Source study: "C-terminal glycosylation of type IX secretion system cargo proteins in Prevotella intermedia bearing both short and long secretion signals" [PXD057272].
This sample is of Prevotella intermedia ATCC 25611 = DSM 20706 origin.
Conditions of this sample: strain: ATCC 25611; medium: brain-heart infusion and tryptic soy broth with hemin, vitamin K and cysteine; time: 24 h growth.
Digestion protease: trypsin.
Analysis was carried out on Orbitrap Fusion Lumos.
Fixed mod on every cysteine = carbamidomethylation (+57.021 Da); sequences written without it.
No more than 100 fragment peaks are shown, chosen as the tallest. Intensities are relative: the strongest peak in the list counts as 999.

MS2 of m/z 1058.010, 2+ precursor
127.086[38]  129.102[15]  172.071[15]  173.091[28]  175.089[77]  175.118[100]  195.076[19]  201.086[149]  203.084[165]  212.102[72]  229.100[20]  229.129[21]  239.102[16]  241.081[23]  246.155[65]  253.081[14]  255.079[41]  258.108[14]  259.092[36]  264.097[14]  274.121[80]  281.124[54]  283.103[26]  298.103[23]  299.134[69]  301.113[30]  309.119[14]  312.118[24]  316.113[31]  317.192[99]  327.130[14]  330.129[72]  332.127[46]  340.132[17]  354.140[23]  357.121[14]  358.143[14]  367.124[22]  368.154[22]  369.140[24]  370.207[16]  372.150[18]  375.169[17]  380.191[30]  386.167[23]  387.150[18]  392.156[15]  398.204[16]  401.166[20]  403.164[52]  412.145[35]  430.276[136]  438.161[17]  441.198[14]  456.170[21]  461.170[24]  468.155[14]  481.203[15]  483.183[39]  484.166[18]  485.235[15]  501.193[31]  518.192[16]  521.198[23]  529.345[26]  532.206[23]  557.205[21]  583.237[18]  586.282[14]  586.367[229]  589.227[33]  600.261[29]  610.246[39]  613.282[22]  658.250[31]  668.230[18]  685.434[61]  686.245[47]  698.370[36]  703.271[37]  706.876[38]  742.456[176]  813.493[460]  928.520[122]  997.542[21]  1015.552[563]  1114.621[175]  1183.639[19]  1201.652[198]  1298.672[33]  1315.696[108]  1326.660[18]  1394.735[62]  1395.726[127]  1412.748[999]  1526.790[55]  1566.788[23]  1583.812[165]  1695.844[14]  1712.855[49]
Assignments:
1412.748: y15
1015.552: y11
813.493: y9
586.367: y6
1201.652: y13
742.456: y8
1114.621: y12
203.084: b2
1583.812: y17
201.086: AE internal
430.276: y4
1395.726: y15-NH3
928.520: y10
1315.696: y14
175.118: y1
317.192: y3
274.121: b3
175.089: a2
330.129: AEE internal
212.102: NP internal
299.134: PNS internal
246.155: y2
1394.735: y15-H2O
685.434: y7
1526.790: y16
281.124: PNS-H2O internal
403.164: b4
1712.855: y18
686.245: b7-NH3
332.127: MAE internal
706.876: y15++
703.271: b7
259.092: EE internal
698.370: y15-NH3++
589.227: b6
1298.672: y14-NH3
316.113: EEG internal
301.113: EGN internal
600.261: PNSVSD internal
173.091: AE-CO internal
529.345: y5
283.103: EGN-H2O internal
461.170: MAEE internal
312.118: AEE-H2O internal
1566.788: y17-NH3
532.206: b5
298.103: EEG-H2O internal
241.081: EE-H2O internal
997.542: y11-H2O
229.129: y2-NH3
1183.639: y13-H2O
387.150: AEEG internal
375.169: a4
398.204: PNSV internal
485.235: PNSVS internal
172.071: GN internal
ID: AMAEEGNPNSVSDAGVGVLAAR
Confidence in the match: firm
Mods: none | Bond coverage: 20 of 21 | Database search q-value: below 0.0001 | Residues whose order the peaks leave open: A1-M2